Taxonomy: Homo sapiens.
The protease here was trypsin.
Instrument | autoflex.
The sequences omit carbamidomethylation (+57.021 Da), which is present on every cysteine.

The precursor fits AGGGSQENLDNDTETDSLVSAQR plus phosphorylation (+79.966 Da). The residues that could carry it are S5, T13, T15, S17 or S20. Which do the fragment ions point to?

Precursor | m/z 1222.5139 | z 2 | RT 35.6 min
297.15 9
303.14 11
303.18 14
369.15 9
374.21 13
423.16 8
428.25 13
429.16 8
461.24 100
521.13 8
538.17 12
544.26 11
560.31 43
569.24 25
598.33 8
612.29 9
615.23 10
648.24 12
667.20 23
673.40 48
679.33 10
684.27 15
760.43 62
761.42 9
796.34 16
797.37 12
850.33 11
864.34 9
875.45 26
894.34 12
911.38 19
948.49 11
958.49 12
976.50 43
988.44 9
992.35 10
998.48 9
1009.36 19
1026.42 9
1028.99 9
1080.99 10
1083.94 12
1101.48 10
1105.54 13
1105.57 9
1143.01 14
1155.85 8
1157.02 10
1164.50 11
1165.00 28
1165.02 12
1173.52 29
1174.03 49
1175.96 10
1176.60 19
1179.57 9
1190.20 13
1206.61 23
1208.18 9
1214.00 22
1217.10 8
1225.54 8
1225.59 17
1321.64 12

S5 is the modified position, so the peptide reads AGGGS(+79.97)QENLDNDTETDSLVSAQR. The assignment to S5 agrees with b7 at 667.20, b10 at 1009.36 and y11 at 1206.61, while the assignment to T13 does not. Compatible with b7 at 667.20, y9 at 976.50 and y11 at 1206.61: S5. Not compatible: T15. A modification at S5 accounts for y7 at 760.43, y8 at 875.45 and y9 at 976.50, whereas one at S17 does not.

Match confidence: 0.99
Fragment matches: 461.24 = y4, 760.43 = y7, 1174.03 = prec-98(2+) isotope, 673.40 = y6, 976.50 = y9, 560.31 = y5, 1173.52 = prec-98(2+), 875.45 = y8, 569.24 = b7-98, 1206.61 = y11, 667.20 = b7, 1214.00 = prec-17(2+), 911.38 = b10-98, 1009.36 = b10, 796.34 = b9-98, 303.18 = y2, 1105.54 = y10, 374.21 = y3, 894.34 = b9, 538.17 = b6, 1321.64 = y12, 958.49 = y9-18, 1101.48 = y19(2+), 992.35 = b10-17, 1080.99 = y20-98(2+)